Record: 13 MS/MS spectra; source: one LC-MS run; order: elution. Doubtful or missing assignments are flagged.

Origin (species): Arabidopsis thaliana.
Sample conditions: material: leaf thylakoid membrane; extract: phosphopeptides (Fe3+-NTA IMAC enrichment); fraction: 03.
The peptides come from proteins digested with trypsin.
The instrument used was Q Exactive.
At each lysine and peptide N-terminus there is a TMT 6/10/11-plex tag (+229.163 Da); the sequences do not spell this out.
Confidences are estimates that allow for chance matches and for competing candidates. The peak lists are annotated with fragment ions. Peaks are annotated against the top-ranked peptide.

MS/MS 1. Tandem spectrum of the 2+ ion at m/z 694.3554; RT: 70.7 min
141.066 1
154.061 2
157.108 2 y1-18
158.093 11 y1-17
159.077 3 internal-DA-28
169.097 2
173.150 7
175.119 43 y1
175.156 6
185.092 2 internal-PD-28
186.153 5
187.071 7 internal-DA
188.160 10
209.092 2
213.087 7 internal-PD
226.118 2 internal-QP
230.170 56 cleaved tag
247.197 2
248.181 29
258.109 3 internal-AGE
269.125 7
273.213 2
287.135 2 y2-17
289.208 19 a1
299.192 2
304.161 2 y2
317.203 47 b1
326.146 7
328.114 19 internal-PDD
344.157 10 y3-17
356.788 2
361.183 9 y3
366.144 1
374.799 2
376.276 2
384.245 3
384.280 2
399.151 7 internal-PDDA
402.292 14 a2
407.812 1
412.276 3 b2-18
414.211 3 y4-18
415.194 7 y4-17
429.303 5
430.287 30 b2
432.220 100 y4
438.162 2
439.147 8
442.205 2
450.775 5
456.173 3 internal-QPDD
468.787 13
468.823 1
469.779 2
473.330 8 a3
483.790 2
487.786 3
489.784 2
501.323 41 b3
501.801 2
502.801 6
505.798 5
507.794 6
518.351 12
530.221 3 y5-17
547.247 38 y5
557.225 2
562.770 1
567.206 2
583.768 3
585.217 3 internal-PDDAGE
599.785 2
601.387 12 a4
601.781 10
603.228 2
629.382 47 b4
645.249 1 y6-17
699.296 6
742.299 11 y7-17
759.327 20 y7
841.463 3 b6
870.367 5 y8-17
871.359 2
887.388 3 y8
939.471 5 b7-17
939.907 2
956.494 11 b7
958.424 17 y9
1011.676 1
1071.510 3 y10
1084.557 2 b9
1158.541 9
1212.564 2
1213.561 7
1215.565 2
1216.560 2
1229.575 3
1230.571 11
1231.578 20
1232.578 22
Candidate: SIAQPDDAGER, firm
Bonds covered: 9 of 10

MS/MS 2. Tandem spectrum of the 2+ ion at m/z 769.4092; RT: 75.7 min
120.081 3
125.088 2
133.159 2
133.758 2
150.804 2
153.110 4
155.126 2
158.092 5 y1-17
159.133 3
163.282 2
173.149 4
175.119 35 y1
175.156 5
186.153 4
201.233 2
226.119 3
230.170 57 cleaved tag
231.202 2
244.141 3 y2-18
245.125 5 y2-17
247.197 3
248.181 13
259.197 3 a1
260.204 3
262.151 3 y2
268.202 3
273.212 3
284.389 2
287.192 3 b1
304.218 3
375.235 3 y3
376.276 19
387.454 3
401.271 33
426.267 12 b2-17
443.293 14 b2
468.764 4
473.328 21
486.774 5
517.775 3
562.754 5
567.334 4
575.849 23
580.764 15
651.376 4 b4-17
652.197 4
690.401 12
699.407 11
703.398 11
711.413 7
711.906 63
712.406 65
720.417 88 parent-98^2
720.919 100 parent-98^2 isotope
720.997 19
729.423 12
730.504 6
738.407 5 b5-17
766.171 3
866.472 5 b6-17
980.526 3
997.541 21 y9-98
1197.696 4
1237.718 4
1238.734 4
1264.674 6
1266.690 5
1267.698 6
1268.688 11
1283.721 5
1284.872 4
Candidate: GRPQSQIS[Phospho]LSR, fair / GRPQS[Phospho]QISLSR, speculative
Positional isomers that this scan does not fully resolve.

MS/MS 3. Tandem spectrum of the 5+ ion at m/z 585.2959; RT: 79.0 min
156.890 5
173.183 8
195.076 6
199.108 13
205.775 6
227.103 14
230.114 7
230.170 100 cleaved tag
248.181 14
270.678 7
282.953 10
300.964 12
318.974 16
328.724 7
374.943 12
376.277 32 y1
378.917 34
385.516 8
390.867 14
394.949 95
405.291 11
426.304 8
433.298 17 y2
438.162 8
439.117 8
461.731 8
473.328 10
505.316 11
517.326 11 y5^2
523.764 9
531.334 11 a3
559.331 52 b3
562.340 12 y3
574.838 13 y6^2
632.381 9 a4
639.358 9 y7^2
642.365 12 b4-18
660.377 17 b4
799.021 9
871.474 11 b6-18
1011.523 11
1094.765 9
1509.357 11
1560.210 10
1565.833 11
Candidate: VTETQTEPEGNDDEDNKEGK, good
Bonds covered: 8 of 19

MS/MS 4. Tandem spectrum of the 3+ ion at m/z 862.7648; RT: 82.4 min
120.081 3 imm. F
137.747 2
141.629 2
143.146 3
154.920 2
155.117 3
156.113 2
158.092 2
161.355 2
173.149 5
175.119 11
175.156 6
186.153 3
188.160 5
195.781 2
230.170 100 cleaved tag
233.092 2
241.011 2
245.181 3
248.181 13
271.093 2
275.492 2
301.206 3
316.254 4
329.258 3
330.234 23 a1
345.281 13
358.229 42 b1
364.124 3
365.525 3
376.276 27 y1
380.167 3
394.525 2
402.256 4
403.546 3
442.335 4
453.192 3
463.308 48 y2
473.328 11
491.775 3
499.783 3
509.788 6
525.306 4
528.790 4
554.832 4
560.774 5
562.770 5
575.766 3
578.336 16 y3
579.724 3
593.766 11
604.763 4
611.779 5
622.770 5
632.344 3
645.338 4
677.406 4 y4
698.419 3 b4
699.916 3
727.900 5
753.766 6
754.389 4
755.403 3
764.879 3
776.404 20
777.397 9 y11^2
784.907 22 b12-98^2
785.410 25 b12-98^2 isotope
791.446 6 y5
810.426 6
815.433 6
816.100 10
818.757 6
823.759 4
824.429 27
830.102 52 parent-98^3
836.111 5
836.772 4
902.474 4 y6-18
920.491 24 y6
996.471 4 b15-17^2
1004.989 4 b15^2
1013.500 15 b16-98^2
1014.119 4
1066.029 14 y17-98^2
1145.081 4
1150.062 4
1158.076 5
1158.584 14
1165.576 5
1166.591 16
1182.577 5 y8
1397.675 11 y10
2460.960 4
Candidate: QPSRPAS[Phospho]RNTFDENVDSK, fair / QPSRPASRNT[Phospho]FDENVDSK, speculative / QPS[Phospho]RPASRNTFDENVDSK, speculative
Positional isomers that this scan does not fully resolve.

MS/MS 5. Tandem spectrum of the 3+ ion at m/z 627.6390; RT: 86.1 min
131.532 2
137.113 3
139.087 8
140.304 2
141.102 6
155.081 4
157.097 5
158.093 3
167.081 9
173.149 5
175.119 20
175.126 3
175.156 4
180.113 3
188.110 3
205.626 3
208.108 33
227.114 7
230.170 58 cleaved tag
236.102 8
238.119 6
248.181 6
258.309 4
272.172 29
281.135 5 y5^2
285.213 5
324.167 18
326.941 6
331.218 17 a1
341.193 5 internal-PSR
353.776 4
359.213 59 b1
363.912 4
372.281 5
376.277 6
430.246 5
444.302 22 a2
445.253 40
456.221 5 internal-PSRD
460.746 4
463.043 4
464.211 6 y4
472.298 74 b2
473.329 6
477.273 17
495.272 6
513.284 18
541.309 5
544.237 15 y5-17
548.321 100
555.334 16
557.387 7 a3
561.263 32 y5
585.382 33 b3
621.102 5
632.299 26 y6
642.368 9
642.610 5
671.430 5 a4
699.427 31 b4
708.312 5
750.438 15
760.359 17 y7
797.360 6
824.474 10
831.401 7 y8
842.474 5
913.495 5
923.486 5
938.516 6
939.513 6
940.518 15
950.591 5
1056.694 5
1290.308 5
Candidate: EILNSS[Phospho]PAQAPSRDS, fair / EILNS[Phospho]SPAQAPSRDS, speculative
Positional isomers that this scan does not fully resolve.

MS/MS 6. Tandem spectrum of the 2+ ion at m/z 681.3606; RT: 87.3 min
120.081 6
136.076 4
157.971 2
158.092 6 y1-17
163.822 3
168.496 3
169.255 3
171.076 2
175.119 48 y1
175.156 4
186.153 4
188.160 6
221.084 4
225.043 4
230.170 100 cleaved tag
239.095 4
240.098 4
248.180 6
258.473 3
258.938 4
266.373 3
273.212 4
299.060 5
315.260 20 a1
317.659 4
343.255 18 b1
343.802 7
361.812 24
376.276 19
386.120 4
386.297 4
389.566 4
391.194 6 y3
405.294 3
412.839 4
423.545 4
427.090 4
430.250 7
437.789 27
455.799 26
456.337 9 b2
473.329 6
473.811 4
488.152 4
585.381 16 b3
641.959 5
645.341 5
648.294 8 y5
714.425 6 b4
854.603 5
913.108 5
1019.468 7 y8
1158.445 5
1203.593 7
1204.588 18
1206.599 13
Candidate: LIEEQETDR, firm
Bonds covered: 6 of 8
Taxon: Arabidopsis thaliana

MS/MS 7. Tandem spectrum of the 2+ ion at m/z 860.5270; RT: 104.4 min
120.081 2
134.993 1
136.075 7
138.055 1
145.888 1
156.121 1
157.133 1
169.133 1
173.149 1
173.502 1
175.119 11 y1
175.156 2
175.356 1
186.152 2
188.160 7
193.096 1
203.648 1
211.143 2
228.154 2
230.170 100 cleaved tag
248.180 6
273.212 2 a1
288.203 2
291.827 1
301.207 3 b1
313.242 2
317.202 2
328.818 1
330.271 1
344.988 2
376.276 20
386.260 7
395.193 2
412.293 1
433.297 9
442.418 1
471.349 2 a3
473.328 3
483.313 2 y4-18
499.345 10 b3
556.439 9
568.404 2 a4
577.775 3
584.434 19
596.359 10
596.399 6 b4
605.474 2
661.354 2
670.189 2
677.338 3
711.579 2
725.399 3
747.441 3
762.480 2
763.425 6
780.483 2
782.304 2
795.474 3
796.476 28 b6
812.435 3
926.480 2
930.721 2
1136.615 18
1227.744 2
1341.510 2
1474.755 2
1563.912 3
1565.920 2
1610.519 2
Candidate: AVVPAELNVPGLRR, good
Bonds covered: 5 of 13

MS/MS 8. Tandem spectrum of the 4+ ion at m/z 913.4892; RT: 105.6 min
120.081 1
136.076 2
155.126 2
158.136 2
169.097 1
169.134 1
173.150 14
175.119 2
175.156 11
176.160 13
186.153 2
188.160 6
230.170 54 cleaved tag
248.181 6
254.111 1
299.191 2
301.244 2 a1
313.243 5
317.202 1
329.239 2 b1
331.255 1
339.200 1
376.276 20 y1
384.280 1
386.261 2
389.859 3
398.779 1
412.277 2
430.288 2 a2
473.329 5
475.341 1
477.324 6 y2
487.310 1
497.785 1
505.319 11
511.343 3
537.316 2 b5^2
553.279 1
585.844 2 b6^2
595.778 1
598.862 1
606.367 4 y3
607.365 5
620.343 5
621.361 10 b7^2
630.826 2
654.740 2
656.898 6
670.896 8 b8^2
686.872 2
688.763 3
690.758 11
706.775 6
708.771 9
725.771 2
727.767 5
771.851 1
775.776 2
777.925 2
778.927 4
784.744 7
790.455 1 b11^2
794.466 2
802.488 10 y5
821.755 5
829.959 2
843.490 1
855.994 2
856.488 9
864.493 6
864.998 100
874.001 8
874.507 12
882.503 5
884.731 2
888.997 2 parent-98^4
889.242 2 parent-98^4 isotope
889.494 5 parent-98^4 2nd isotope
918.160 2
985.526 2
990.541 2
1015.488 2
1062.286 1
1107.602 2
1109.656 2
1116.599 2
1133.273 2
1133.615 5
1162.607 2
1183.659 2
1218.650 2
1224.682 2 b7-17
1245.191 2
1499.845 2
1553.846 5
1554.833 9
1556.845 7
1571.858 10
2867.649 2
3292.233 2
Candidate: VEEEKPAVPAAEEEKSS[Phospho]EAAPVETK, tentative / VEEEKPAVPAAEEEKS[Phospho]SEAAPVETK, tentative
Positional isomers that this scan does not fully resolve.

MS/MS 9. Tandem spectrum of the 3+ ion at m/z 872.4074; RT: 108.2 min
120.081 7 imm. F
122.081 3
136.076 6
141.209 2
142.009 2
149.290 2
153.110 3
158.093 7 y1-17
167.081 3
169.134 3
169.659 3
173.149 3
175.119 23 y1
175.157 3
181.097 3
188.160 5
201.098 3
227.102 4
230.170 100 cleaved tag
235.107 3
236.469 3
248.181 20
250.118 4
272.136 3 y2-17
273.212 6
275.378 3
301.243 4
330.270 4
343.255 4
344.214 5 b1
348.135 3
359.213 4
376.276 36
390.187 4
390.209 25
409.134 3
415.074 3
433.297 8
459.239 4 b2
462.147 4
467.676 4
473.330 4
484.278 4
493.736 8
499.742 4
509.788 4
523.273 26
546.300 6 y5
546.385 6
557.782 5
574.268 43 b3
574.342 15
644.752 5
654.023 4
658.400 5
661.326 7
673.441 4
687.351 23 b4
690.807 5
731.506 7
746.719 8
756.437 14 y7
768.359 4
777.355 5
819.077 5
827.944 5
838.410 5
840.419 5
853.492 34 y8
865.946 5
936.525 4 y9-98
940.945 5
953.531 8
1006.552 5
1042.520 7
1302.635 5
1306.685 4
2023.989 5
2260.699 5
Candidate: NDDIM[Oxidation]NNSFTPST[Phospho]PPLSAVNR, fair / NDDIM[Oxidation]NNSFT[Phospho]PSTPPLSAVNR, speculative
Positional isomers that this scan does not fully resolve.

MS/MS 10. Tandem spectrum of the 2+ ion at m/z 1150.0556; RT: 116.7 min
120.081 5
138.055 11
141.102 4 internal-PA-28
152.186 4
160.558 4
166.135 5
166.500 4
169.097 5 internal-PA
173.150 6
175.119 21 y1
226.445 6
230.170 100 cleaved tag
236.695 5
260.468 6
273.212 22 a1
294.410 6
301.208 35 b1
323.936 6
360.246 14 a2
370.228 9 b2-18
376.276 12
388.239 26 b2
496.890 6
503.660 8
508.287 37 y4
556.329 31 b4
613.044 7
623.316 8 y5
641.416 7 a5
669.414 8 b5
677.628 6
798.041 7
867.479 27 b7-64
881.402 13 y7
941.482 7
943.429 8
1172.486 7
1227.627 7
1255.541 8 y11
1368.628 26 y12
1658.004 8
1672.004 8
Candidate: ASPALM[Oxidation]DLSTADEEDLYGR, firm
Bonds covered: 10 of 18

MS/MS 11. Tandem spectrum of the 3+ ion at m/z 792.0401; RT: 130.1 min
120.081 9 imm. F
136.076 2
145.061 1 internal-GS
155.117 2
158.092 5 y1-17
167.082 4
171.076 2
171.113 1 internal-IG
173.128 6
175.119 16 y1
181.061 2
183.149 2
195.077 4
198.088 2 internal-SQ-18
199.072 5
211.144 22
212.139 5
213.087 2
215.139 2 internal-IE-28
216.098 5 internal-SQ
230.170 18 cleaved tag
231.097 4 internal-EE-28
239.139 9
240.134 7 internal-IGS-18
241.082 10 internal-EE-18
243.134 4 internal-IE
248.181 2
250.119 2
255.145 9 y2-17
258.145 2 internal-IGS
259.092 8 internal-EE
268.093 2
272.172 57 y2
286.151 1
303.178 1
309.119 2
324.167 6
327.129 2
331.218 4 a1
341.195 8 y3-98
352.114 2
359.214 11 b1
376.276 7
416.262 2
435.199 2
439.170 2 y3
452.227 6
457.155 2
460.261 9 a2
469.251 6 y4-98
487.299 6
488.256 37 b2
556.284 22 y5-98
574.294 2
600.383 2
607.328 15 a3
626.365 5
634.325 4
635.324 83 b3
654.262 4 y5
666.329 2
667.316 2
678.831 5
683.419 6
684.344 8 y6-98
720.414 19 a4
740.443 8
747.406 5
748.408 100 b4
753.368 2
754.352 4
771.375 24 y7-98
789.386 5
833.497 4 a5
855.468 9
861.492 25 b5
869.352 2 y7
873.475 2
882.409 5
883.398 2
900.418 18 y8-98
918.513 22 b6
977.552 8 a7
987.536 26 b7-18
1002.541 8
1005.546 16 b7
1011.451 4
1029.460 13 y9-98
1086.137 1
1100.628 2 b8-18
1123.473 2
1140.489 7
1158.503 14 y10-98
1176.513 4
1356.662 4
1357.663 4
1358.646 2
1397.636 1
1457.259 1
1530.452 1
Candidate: EEFLIGSIEEESQSQS[Phospho]PR, firm
Bonds covered: 12 of 17

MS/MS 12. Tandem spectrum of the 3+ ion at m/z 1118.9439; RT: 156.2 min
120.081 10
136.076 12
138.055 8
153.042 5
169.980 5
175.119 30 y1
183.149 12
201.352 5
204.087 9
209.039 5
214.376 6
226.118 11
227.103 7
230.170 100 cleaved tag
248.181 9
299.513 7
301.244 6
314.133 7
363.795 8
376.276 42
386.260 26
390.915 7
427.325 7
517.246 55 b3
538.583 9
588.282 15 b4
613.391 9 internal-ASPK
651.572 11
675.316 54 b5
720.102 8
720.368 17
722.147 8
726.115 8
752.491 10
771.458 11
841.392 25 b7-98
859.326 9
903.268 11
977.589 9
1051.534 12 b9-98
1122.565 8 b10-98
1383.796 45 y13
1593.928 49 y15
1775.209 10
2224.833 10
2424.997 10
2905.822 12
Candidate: DGDASPS[Phospho]PIASPKPIPQLSLLANSVVSR, good
Bonds covered: 6 of 27

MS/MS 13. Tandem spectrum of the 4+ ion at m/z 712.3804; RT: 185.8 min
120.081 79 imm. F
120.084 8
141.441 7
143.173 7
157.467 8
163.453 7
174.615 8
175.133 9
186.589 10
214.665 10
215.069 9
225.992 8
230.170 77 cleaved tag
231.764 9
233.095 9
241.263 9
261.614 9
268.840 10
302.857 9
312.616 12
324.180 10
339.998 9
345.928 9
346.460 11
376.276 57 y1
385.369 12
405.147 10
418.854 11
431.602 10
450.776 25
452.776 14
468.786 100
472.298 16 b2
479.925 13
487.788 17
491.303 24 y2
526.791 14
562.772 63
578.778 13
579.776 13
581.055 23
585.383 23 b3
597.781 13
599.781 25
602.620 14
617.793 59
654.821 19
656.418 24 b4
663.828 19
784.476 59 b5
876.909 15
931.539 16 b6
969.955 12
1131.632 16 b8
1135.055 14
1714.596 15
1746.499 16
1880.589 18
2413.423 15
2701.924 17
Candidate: LELAQFAELEAFSQFSSDLDK, good
Bonds covered: 8 of 20
Taxon: Arabidopsis thaliana